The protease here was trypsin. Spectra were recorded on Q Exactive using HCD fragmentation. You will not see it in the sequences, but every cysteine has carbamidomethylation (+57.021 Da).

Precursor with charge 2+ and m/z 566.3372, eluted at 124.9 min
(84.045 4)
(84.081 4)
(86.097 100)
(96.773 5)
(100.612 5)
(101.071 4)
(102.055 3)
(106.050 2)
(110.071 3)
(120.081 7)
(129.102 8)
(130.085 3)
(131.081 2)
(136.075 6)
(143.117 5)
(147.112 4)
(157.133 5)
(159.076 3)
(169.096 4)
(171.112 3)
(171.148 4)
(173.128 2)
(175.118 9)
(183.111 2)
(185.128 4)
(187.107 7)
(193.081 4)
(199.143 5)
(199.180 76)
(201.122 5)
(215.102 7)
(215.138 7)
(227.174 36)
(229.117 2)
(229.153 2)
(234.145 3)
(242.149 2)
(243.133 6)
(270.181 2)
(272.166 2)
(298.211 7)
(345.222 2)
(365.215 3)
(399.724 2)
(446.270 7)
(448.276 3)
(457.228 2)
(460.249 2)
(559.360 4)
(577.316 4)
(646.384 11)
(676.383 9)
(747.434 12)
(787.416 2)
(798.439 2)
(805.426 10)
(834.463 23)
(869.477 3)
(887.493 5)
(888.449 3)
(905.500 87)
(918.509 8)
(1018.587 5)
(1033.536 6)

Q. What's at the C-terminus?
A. That is arginine (R).

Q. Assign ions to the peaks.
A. 86.097 [L/I immonium], 131.081 [int. AS-CO], 157.133 [int. IA-CO], 159.076 [int. AS], 173.128 [int. SI-CO], 175.118 [y(1)+], 183.111 [int. SI-H2O], 185.128 [int. IA], 199.180 [a(2)+], 201.122 [int. SI], 227.174 [b(2)+], 298.211 [b(3)+], 365.215 [y(7)-H2O++], 446.270 [y(4)+], 559.360 [y(5)+], 646.384 [y(6)+], 747.434 [y(7)+], 834.463 [y(8)+], 887.493 [y(9)-H2O+], 905.500 [y(9)+], 1018.587 [y(10)+]

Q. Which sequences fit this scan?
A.
1) IIASTSISAIR (prob. 99%)

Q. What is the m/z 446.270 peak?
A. m/z 446.270 is assigned as y(4)+, that is, the last 4 residues (SAIR), charge 1+.

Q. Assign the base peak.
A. Assignment for m/z 86.097: L/I immonium, i.e. the immonium ion of leucine or isoleucine.

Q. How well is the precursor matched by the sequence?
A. The mass error is -5.4 ppm, as the calculated m/z is 566.3402.

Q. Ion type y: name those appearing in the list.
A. y1, y4, y5, y6, y7, y8, y9 and y10.